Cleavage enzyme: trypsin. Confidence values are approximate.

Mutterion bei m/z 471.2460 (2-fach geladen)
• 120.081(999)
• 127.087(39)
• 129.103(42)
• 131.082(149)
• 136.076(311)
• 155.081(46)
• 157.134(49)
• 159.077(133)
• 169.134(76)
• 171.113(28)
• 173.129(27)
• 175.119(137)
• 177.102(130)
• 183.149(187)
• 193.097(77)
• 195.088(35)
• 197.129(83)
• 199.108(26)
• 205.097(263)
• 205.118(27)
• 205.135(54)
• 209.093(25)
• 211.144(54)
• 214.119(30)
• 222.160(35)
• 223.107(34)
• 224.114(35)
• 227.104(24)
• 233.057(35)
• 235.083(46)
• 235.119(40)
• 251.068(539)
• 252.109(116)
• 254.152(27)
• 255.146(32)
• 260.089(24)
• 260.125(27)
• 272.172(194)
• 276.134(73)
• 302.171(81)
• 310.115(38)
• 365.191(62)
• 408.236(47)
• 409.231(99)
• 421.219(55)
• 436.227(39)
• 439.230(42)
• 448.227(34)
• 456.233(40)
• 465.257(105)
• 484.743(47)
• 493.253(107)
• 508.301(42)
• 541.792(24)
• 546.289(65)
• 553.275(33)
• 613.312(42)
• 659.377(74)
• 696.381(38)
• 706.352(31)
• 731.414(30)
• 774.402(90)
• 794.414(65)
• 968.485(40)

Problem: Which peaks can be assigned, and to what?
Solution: {"F immonium": 120.081, "a2": 177.102, "b2": 205.097, "y2": 205.118, "b3": 276.134, "y3": 302.171, "int. INH": 365.191, "y4-H2O": 421.219, "int. AINH": 436.227, "y4": 439.230, "int. NHPV": 448.227, "y5": 553.275, "y8": 794.414}

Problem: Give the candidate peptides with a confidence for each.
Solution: FGAINHPVS
Estimated confidence: 99%

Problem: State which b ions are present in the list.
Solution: b2 and b3.

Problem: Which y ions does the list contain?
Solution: y2, y3, y4, y5 and y8.

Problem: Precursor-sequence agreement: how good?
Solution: Calc. m/z 471.2456, error +0.8 ppm.